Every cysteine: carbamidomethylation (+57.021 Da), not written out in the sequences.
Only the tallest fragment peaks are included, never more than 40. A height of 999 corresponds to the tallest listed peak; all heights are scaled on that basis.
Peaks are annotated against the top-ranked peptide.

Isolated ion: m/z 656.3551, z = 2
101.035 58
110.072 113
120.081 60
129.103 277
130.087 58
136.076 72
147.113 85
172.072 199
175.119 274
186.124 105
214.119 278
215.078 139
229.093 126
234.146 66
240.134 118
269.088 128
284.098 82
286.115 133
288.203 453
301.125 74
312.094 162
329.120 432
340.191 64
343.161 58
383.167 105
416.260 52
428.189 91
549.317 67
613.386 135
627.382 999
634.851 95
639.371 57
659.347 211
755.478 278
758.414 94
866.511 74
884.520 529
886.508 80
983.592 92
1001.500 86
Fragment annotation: 175.119 -> y1; 288.203 -> y2; 627.382 -> y5; 755.478 -> y6; 884.520 -> y7; 983.592 -> y8; 549.317 -> y9^2+; 101.035 -> b1; 215.078 -> b2; 329.120 -> b3; 428.189 -> b4; 866.511 -> y7-H2O; 312.094 -> b3-NH3; 301.125 -> a3; 186.124 -> int NV-CO; 214.119 -> int NV; 229.093 -> int NN; 343.161 -> int NVE
Proposed sequence: (+43.01)-GNNVEKPLELR
How sure: confident
Other candidates: none in contention
Elemental formula: C55H94N18O19; Calculated monoisotopic mass: 1310.6943 Da; Error: +1.1 ppm; Intensity explained: 64%; Backbone bonds with an ion: 8 of 10; Protein match: Desmoglein-2 (DSG2, Q14126); Residues: 136-146; Order not fixed by the main ion series: P7-E9

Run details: The sample under study is from Homo sapiens. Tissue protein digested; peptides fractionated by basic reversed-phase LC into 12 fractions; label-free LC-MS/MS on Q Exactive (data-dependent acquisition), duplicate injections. The proteins had been digested by trypsin. Fragmented using HCD.